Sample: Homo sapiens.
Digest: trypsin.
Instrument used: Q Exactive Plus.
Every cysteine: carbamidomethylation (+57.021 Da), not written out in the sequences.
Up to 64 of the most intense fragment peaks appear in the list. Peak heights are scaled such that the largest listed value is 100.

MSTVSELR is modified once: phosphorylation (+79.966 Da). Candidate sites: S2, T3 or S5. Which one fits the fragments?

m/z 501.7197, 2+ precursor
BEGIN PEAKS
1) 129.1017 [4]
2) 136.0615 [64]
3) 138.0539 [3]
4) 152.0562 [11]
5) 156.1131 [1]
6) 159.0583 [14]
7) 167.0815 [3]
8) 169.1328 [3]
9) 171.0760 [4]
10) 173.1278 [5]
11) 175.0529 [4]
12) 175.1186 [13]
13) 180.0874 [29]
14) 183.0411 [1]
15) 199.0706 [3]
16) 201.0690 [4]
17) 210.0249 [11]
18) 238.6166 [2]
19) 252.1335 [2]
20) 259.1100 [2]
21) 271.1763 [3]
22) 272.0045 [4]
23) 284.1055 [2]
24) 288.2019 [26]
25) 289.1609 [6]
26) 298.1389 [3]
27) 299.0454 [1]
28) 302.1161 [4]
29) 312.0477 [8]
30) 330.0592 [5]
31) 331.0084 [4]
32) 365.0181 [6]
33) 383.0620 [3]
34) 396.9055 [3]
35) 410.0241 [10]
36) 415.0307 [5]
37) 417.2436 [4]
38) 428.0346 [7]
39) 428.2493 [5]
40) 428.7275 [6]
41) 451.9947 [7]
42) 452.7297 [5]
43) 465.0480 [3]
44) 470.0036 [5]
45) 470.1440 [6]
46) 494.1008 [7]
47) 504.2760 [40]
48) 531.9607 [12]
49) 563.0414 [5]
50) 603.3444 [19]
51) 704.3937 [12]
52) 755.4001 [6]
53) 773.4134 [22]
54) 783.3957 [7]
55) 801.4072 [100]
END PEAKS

Answer: S2 (MS[+79.9663]TVSELR). Compatible with b2 at 299.0454 and y6 at 704.3937: S2. Not compatible: T3. Checked against y4 at 504.2760, y5 at 603.3444 and y6 at 704.3937: S2 fits, no fit for S5.

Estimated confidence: 99%
Peak annotations: 175.12 -> y1, 288.20 -> y2, 417.24 -> y3, 504.28 -> y4, 603.34 -> y5, 704.39 -> y6, 299.05 -> b2, 271.18 -> y2-NH3, 773.41 -> y7-H3PO4, 201.07 -> b2-H3PO4, 302.12 -> b3-H3PO4, 452.73 -> precursor-H3PO4++